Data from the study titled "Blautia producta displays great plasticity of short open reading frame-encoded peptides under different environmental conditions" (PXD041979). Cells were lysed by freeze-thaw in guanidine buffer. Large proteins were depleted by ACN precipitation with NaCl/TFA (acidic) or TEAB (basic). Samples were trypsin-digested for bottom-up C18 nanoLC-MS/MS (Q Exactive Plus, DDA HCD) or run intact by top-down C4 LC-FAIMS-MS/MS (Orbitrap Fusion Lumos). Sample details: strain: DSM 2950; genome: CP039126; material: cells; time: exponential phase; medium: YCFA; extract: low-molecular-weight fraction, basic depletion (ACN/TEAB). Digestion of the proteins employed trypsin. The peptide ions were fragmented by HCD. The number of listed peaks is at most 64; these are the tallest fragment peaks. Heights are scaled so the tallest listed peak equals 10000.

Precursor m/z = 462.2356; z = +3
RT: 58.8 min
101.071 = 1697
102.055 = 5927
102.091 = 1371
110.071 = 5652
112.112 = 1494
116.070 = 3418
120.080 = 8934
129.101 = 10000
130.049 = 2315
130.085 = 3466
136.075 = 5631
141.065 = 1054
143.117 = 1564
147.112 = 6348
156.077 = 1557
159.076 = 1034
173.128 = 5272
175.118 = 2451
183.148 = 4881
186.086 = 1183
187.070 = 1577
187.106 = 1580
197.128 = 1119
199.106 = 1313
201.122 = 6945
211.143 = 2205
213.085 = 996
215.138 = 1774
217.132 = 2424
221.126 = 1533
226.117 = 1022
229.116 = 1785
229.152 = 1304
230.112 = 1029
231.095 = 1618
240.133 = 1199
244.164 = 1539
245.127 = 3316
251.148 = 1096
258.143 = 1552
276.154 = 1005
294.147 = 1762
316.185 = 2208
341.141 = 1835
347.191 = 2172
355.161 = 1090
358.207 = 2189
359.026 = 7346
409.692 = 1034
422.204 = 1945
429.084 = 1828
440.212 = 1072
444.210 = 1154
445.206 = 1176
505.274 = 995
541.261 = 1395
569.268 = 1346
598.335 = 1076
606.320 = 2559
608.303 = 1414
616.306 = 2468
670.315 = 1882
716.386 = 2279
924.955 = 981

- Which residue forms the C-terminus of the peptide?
  K, that is, lysine.

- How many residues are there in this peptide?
  It has 12 residues.

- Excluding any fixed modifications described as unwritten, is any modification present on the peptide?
  Yes, the peptide has oxidation on M11.

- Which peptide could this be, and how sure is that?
  KFPQDVTFGAM[Oxidation]K
Reliability: 0.99
Other possibilities: n/a

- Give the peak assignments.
  147.112,y1
294.147,y2
422.204,y4
569.268,y5
670.315,y6
251.148,b4^2
616.306,b5
129.101,y1-H2O
130.085,y1-NH3
358.207,y4-CH4SO
505.274,y5-CH4SO
606.320,y6-CH4SO
101.071,Q immonium
120.080,F immonium

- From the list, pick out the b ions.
  b4 and b5.

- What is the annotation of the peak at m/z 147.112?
  m/z 147.112 is identified as y1, representing the last residue (K), charge 1+.

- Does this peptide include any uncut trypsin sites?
  The missed-cleavage count is 1, with no cut after K1.